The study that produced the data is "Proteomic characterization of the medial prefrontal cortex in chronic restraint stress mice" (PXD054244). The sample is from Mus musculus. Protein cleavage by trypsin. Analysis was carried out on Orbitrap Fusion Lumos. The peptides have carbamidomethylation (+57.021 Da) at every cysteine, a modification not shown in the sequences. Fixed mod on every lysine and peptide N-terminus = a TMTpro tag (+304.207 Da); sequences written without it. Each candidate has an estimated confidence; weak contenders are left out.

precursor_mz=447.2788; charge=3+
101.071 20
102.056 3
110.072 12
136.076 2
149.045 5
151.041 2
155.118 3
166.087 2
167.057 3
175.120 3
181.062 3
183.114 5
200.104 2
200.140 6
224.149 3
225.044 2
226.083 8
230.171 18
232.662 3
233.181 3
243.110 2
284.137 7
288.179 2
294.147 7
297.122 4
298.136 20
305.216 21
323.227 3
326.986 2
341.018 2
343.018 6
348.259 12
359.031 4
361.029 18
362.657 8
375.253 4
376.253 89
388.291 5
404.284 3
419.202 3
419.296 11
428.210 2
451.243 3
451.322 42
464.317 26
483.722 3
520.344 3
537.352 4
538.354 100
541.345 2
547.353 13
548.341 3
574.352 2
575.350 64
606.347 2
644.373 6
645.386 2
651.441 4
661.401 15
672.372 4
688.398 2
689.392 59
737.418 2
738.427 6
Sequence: AAQNISK
Confidence: 0.95
Modifications: only the fixed ones
Elemental formula: C46[13C]14H104N12[15N]4O17
Theoretical neutral mass: 1338.8116 Da
Error: +2.2 ppm
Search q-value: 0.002
Source protein: Prohibitin-2 (Phb2, O35129)
Taxon: Mus musculus
Order not shown by the fragments: A2-Q3
Peak labels:
101.071 20 Imm-Q
102.056 3 ?
110.072 12 ?
136.076 2 ?
149.045 5 ?
151.041 2 ?
155.118 3 ?
166.087 2 ?
167.057 3 ?
175.120 3 ?
181.062 3 ?
183.114 5 ?
200.104 2 internal AQ
200.140 6 ?
224.149 3 ?
225.044 2 ?
226.083 8 ?
230.171 18 ?
232.662 3 ?
233.181 3 ?
243.110 2 internal QN
284.137 7 ?
288.179 2 ?
294.147 7 ?
297.122 4 ?
298.136 20 ?
305.216 21 whole tag
323.227 3 ?
326.986 2 ?
341.018 2 ?
343.018 6 ?
348.259 12 a1
359.031 4 ?
361.029 18 ?
362.657 8 ?
375.253 4 ?
376.253 89 b1
388.291 5 ?
404.284 3 ?
419.202 3 ?
419.296 11 a2
428.210 2 ?
451.243 3 ?
451.322 42 y1
464.317 26 ?
483.722 3 ?
520.344 3 y2-18
537.352 4 ?
538.354 100 y2
541.345 2 ?
547.353 13 a3
548.341 3 ?
574.352 2 ?
575.350 64 b3
606.347 2 ?
644.373 6 ?
645.386 2 ?
651.441 4 y3
661.401 15 a4
672.372 4 b4-17
688.398 2 ?
689.392 59 b4
737.418 2 ?
738.427 6 ?